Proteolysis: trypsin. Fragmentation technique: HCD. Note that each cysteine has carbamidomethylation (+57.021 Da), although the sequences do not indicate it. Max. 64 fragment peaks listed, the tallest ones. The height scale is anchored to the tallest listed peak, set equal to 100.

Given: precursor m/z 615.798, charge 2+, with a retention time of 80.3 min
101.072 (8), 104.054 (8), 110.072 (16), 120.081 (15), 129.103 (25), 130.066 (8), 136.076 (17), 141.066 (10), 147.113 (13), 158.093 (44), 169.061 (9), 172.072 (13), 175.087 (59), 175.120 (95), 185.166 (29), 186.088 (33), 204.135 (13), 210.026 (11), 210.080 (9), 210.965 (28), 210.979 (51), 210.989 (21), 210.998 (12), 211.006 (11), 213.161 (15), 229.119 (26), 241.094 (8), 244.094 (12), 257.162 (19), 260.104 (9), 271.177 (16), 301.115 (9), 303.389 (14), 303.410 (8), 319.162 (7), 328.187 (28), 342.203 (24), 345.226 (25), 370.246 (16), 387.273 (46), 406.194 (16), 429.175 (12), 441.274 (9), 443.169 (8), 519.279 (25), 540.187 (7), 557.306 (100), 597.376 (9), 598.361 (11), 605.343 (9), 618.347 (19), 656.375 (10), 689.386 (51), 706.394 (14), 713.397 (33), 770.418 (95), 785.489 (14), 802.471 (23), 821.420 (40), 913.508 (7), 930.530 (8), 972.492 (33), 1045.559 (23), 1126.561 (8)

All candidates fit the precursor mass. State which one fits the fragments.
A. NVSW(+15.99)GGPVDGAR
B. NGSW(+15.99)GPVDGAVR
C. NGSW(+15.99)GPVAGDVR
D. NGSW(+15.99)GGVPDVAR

Candidate D. Tally of matched b and y ions: 1 for A, 6 for B, 5 for C and 8 for D.

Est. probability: 90%
Peak identities:
158.09: y1-NH3
172.07: b2
175.12: y1
241.09: b3-H2O
345.23: y3
443.17: b4-H2O
557.31: y5
656.38: y6
713.40: y7
770.42: y8
972.49: y9